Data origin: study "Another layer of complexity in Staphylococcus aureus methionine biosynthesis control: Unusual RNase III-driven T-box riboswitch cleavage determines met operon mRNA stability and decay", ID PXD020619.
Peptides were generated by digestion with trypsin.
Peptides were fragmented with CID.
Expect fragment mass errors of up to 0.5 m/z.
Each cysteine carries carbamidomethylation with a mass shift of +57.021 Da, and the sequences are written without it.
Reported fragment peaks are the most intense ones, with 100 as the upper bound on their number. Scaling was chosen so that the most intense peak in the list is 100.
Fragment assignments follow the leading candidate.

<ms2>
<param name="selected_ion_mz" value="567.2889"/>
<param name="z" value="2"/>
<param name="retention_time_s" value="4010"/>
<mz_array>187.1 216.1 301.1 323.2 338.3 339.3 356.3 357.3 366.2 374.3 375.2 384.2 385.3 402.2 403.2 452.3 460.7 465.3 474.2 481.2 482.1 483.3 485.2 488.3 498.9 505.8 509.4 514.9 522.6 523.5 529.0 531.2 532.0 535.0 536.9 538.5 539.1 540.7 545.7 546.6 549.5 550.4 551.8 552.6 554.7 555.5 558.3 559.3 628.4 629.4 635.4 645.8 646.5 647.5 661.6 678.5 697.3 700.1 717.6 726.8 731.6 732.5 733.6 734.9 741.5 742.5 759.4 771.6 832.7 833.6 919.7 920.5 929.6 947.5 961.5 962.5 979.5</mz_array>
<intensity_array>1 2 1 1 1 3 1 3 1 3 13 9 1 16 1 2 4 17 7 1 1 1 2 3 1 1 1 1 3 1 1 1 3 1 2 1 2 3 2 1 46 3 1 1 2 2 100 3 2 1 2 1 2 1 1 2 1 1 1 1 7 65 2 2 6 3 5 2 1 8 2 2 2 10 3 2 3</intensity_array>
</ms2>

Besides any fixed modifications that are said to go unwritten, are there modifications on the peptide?
Yes, namely a heavy SILAC label on K10.

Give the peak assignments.
y3 375.2
y4 488.3
y5 635.4
y6 732.5
y7 833.6
y8 947.5
y8++ 474.2
y9++ 532.0
b4 402.2
b7 759.4
b9 979.5
y3-H2O 357.3
y8-H2O 929.6
y8-H2O++ 465.3
b4-H2O 384.2
b6-H2O 628.4
b7-H2O 741.5
b9-H2O 961.5
a4 374.3
prec-H2O++ 558.3
b4-H2O isotope 385.3
b4 isotope 403.2
b6-H2O isotope 629.4
y6 isotope 733.6
b7-H2O isotope 742.5

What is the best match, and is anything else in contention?
ADNTPFIGYK(+8)
ID confidence: 99%
Also possible: none found

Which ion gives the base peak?
The annotation at m/z 558.3 is prec-H2O++, which stands for the whole peptide after loss of water.

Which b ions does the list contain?
b4, b7 and b9.

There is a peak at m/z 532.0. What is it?
At m/z 532.0 the ion is y9++, which denotes the last 9 residues (DNTPFIGYK), charge 2+.

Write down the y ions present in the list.
y3, y4, y5, y6, y7, y8 and y9.